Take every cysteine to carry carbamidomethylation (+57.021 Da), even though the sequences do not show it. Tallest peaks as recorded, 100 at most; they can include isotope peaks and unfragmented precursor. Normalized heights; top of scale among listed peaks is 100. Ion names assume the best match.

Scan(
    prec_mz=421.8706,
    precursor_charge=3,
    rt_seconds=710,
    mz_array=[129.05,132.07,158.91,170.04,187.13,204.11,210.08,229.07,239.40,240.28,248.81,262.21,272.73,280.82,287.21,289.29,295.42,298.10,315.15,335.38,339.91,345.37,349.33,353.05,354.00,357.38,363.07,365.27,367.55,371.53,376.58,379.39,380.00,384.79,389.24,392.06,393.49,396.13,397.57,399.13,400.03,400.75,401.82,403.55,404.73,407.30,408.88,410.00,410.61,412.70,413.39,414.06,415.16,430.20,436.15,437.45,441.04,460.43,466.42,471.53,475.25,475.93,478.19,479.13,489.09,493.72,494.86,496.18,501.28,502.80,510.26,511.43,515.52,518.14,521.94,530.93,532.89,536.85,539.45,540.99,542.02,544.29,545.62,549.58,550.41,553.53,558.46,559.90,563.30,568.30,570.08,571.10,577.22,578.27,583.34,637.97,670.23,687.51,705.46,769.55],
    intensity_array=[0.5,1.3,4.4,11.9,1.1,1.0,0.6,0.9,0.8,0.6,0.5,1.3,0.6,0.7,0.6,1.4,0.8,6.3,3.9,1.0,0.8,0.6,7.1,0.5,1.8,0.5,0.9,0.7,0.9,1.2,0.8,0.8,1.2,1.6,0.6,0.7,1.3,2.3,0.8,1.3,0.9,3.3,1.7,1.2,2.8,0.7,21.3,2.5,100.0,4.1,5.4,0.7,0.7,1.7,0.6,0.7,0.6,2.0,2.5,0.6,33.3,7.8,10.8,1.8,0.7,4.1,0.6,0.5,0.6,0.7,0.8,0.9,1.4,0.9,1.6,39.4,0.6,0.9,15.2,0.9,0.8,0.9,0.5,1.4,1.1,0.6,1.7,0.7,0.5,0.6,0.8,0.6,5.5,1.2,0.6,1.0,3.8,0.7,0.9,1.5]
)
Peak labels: y(3) 349.33 | y(4) 478.19 | y(5) 577.22 | y(8)²⁺ 475.25 | y(9)²⁺ 539.45 | b(2) 315.15 | y(7)-H2O²⁺ 408.88 | y(8)-H2O²⁺ 466.42 | b(2)-NH3 298.10 | b(5)-NH3 670.23 | y(4) M+1 479.13 | y(5) M+1 578.27
Leading candidate: WQDEKVESSR
Estimated confidence: 0.99
Molecular formula: C53H82N16O20 | Theoretical neutral mass: 1262.5891 Da | Bonds covered: 5 of 9

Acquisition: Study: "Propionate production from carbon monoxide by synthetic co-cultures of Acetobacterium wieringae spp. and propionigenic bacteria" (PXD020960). Organisms in this study: Acetobacterium wieringae and Anaerotignum neopropionicum DSM 3847. Conditions of this sample: strain: Acetobacterium wieringae strain JM + Anaerotignum neopropionicum DSM 3847; material: cell pellet; treatment: carbon monoxide with 20 mM acetate; medium: basal medium with 1 mM formate, 0.1 g/L yeast extract, 20 mM acetate, CO/N2/CO2 (50:30:20) headspace; time: day 4; extract: SDS lysate, in-gel trypsin digest; fraction: gel slice 1. For digestion, trypsin was used. Instrument and fragmentation method: LTQ Orbitrap, CID. MS2 resolution: low (0.5 m/z tolerance).